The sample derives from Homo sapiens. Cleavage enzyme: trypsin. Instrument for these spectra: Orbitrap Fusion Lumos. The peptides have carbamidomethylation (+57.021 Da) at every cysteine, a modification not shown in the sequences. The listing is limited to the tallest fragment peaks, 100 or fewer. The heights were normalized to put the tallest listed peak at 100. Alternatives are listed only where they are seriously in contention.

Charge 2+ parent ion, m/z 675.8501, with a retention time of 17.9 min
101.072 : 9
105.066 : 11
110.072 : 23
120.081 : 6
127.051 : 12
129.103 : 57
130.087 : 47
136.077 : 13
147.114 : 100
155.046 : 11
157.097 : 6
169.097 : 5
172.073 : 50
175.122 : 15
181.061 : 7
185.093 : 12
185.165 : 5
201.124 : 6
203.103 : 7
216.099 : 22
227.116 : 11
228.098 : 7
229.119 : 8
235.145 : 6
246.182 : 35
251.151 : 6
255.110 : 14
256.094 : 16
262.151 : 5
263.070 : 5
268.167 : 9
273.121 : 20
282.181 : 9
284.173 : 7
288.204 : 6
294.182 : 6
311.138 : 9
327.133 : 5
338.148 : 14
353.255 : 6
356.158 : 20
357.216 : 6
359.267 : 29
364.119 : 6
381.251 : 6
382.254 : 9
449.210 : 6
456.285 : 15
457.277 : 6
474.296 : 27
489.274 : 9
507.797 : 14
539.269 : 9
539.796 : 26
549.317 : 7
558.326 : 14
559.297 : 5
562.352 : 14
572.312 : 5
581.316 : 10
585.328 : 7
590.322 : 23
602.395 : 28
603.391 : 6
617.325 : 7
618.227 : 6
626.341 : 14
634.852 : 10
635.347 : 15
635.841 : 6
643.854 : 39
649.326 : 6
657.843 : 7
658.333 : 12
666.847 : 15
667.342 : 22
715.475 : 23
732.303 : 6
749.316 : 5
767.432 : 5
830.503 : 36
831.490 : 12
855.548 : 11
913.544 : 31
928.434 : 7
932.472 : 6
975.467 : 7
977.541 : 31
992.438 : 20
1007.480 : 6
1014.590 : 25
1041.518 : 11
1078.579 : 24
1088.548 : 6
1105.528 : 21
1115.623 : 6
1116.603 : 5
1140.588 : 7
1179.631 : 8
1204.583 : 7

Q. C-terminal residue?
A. Lysine, K.

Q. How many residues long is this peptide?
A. Its length is 12 residues.

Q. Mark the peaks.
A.
m/z 147.114: y1
m/z 246.182: y2
m/z 359.267: y3
m/z 474.296: y4
m/z 602.395: y5
m/z 715.475: y6
m/z 830.503: y7
m/z 977.541: y8
m/z 489.274: y8(2+)
m/z 1078.579: y9
m/z 539.796: y9(2+)
m/z 1179.631: y10
m/z 590.322: y10(2+)
m/z 172.073: b2
m/z 273.121: b3
m/z 749.316: b7
m/z 992.438: b9
m/z 1105.528: b10
m/z 129.103: y1-H2O
m/z 130.087: y1-NH3
m/z 456.285: y4-H2O
m/z 913.544: y8-CH4SO
m/z 457.277: y8-CH4SO(2+)
m/z 1014.590: y9-CH4SO
m/z 507.797: y9-CH4SO(2+)
m/z 558.326: y10-CH4SO(2+)
m/z 581.316: y10-H2O(2+)
m/z 155.046: b2-NH3
m/z 255.110: b3-H2O
m/z 256.094: b3-NH3
m/z 356.158: b4-H2O
m/z 618.227: b6-H2O
m/z 643.854: prec-CH4SO(2+)
m/z 666.847: prec-H2O(2+)
m/z 667.342: prec-NH3(2+)
m/z 185.093: int(TT-H2O)
m/z 201.124: int(DI-CO)
m/z 203.103: int(TT)
m/z 216.099: int(NT)
m/z 229.119: int(DI)
m/z 263.070: int(M[Oxidation]D)
m/z 357.216: int(DIK)
m/z 364.119: int(TM[Oxidation]D)

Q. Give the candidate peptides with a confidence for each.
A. GNTTM[Oxidation]DIKDLVK - almost certain, 99%

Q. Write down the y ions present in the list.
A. y1, y2, y3, y4, y5, y6, y7, y8, y9 and y10.

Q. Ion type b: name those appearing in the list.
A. b2, b3, b7, b9 and b10.